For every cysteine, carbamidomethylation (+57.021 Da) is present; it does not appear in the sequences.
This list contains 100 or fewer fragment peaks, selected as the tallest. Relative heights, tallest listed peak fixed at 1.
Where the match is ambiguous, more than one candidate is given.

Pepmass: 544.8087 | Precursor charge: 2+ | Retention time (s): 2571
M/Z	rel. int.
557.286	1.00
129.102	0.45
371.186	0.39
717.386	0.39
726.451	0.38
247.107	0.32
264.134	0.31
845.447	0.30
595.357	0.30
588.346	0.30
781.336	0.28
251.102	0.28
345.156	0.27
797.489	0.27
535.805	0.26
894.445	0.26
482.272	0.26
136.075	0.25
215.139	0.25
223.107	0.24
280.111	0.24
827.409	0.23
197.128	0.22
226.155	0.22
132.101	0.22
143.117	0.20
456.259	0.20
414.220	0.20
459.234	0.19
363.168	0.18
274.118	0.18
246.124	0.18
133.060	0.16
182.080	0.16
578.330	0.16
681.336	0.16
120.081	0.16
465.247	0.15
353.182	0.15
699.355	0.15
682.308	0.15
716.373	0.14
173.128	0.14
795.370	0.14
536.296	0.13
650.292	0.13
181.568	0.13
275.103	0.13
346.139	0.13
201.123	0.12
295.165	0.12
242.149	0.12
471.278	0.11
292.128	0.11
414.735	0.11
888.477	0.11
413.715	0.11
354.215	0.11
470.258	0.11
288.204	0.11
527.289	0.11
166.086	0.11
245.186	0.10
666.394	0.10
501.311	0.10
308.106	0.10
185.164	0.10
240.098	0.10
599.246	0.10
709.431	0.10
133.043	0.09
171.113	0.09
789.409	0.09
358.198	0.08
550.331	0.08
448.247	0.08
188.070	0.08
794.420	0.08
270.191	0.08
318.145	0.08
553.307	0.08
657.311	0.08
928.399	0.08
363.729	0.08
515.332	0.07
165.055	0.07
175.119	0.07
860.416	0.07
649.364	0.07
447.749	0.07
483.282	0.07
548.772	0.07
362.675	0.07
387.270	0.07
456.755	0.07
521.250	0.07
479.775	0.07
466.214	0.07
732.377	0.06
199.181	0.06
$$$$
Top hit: QYAPKQQLL 99%
Chemical formula: C50H81N13O14
Mass error: +0.2 ppm
Intensity explained: 27%
Bond coverage: 5 of 8
Source protein: DmX-like protein 2 (DMXL2, Q8TDJ6)
Location: 2907-2915
Measured neutral mass: 1087.603 Da
Peak assignments: 132.101 = y1, 245.186 = y2, 726.451 = y6, 363.729 = y6++, 797.489 = y7, 292.128 = b2, 363.168 = b3, 716.373 = b6, 709.431 = y6-NH3, 274.118 = b2-H2O, 275.103 = b2-NH3, 345.156 = b3-H2O, 346.139 = b3-NH3, 827.409 = b7-NH3, 413.715 = b7-H2O++, 470.258 = b8-H2O++, 264.134 = a2, 535.805 = prec-H2O++, 536.296 = prec-NH3++, 354.215 = PKQ internal, 482.272 = PKQQ internal, 595.357 = PKQQL internal, 136.075 = imm(Y)

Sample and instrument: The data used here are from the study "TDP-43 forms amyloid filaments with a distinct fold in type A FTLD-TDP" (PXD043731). organism=Homo sapiens. The proteins were cleaved with chymotrypsin. These are HCD spectra acquired on Orbitrap Eclipse.